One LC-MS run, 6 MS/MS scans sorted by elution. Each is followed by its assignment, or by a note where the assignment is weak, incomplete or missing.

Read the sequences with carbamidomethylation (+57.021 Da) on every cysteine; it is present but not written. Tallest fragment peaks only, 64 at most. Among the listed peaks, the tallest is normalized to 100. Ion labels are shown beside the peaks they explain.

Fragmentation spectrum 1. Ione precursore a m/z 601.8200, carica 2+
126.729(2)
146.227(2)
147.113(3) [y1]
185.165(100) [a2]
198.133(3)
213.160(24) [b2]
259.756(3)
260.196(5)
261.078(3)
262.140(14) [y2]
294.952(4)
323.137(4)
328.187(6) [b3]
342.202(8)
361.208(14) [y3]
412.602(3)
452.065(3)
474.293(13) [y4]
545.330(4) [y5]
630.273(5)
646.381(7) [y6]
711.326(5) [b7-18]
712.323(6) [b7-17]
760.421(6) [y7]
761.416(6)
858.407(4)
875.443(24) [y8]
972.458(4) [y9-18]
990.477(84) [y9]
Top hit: LVDN(+0.98)NTALVDK [0.85]; alternatively LVDNN(+0.98)TALVDK [0.15]
Cleavages seen: 9 of 10 | Precursor neutral mass: 1201.625 Da

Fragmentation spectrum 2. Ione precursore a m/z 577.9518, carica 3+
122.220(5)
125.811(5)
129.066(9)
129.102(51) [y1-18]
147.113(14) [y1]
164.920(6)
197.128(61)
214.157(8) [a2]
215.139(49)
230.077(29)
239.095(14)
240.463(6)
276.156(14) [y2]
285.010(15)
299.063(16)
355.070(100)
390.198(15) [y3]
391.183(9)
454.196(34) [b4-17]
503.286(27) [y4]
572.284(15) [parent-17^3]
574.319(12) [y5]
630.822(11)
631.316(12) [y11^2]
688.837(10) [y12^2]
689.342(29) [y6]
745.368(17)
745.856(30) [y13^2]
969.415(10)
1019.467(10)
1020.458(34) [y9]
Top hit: QINDLKSEN(+0.98)DALNEK [0.75]; alternatively QIN(+0.98)DLKSENDALNEK [0.20]; alternatively Q(+0.98)INDLKSENDALNEK [0.05]
Precursor neutral mass: 1730.834 Da

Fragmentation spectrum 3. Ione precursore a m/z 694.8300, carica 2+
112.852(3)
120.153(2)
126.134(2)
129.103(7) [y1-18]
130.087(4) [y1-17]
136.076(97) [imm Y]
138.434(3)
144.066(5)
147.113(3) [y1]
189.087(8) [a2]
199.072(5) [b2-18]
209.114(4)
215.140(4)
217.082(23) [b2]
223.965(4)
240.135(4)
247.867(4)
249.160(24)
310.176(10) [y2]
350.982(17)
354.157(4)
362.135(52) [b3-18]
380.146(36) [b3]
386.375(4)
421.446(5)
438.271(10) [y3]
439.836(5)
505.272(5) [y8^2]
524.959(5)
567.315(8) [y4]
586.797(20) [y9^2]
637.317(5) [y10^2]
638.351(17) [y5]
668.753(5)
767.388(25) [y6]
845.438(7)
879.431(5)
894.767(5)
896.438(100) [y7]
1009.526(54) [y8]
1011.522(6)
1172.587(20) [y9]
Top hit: DTYIEEAEKYK [0.99]
Cleavages seen: 10 of 10 | Precursor neutral mass: 1387.645 Da

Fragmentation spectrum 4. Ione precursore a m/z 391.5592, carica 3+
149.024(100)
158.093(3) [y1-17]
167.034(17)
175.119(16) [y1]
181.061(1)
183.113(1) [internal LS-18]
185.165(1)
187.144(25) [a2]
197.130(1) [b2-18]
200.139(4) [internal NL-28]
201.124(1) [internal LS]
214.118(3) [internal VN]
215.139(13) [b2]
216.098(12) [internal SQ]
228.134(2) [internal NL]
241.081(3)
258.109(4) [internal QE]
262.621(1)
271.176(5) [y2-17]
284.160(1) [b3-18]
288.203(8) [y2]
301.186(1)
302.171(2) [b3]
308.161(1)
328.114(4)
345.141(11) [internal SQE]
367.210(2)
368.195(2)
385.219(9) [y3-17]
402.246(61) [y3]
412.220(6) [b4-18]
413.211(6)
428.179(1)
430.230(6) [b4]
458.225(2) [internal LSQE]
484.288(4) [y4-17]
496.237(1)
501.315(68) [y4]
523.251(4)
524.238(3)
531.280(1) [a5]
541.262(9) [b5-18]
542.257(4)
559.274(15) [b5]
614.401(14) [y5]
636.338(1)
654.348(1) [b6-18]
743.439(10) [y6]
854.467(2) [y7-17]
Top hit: TLSQELVNLR [0.99]
Cleavages seen: 8 of 9 | Precursor neutral mass: 1171.656 Da

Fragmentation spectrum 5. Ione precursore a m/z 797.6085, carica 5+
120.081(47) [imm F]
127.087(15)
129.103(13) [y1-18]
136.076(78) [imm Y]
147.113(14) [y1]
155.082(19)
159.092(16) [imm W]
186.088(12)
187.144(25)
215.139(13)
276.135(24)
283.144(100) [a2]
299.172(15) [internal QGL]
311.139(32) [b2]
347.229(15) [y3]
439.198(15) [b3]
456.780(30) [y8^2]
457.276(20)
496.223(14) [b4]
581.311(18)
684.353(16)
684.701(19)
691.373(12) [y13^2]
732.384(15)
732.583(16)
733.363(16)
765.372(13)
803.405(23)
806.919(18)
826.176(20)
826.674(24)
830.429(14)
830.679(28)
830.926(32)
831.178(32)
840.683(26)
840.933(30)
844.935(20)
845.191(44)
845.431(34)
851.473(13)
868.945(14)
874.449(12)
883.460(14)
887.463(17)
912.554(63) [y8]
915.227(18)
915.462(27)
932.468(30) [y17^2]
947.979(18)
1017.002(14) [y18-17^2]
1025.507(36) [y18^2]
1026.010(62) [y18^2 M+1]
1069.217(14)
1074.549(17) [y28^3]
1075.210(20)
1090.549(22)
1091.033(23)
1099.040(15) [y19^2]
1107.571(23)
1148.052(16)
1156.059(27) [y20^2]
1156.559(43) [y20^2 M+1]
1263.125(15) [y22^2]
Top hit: YFQGLGPPPKFQVTLNFWEESHGSSHTPQNLITVK [0.90]
Cleavages seen: 13 of 34 | Precursor neutral mass: 3983.006 Da

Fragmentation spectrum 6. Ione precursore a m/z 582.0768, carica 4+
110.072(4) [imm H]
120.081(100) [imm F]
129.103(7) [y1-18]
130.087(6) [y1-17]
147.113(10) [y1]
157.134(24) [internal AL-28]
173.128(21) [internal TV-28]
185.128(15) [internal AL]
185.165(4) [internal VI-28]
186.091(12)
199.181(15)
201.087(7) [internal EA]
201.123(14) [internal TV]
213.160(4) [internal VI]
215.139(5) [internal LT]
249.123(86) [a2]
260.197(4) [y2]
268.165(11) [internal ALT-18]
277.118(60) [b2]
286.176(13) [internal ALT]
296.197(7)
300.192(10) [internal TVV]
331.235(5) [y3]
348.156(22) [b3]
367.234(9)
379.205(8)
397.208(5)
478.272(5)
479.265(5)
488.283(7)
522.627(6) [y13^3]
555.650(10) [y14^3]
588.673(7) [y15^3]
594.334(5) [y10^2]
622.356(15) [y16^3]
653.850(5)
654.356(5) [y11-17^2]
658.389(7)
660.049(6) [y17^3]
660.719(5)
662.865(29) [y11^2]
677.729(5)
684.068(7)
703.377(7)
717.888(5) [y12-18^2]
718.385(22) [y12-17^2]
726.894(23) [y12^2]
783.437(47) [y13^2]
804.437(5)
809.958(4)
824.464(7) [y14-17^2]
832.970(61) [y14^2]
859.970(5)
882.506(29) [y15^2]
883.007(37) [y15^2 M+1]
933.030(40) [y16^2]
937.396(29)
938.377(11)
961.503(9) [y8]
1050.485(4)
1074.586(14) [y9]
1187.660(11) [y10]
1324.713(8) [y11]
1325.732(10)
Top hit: FEALTVVIQHLLSEREEALK [0.99]
Cleavages seen: 14 of 19 | Precursor neutral mass: 2324.278 Da

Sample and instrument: This one is from Homo sapiens. Proteolysis: trypsin. Fragmentation technique: HCD.